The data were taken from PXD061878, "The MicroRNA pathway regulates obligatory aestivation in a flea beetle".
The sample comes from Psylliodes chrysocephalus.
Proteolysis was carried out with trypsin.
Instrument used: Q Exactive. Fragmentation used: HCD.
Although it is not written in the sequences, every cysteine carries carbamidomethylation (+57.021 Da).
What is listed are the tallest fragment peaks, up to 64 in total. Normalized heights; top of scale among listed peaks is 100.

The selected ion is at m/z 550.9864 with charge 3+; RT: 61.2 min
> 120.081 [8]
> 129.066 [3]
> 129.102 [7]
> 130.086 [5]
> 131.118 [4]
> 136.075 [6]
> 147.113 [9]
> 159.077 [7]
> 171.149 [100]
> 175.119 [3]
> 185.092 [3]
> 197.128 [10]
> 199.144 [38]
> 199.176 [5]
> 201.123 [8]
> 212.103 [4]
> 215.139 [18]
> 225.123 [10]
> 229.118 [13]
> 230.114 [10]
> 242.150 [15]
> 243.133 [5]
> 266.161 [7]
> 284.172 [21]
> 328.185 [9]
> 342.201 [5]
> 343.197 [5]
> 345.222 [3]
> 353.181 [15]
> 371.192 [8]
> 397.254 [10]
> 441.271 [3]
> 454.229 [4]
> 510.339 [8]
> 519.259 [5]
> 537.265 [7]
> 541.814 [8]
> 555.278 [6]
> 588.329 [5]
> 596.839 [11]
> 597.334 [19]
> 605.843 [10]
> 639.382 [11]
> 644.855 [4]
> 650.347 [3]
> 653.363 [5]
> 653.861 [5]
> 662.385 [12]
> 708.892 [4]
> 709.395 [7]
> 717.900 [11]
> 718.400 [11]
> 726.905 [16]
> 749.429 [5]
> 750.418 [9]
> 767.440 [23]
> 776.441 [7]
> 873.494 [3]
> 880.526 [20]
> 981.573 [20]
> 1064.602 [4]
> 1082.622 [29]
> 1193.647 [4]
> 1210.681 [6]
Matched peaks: 129.102 [y(1)-H2O+], 130.086 [y(1)-NH3+], 147.113 [y(1)+], 171.149 [a(2)+], 197.128 [int TL-H2O], 199.144 [b(2)+], 201.123 [int VE-CO], 212.103 [int QT-H2O], 215.139 [int TL], 225.123 [int EL-H2O], 229.118 [int VE], 230.114 [int QT], 242.150 [int LQ], 243.133 [int EL], 266.161 [y(2)-H2O+], 284.172 [y(2)+], 328.185 [b(3)+], 342.201 [int VEL], 343.197 [int LQT], 353.181 [int ELQ-H2O], 371.192 [int ELQ], 397.254 [y(3)+], 441.271 [b(4)+], 510.339 [y(4)+], 541.814 [y(9)++], 596.839 [y(10)-H2O++], 597.334 [y(10)-NH3++], 605.843 [y(10)++], 639.382 [y(5)+], 662.385 [y(11)++], 717.900 [y(12)-H2O++], 718.400 [y(12)-NH3++], 726.905 [y(12)++], 749.429 [y(6)-H2O+], 750.418 [y(6)-NH3+], 767.440 [y(6)+], 776.441 [y(13)++], 880.526 [y(7)+], 981.573 [y(8)+], 1064.602 [y(9)-H2O+], 1082.622 [y(9)+], 1193.647 [y(10)-NH3+], 1210.681 [y(10)+]
Shortlist:
1) VVELQTTLQELLHK, confident
PTMs: none
Chemical formula: C74H127N19O23
Intensity explained: 85%
Cleavages seen: 13 of 13
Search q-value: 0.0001
Observed mass: 1649.937 Da
Residues the ladder does not order: none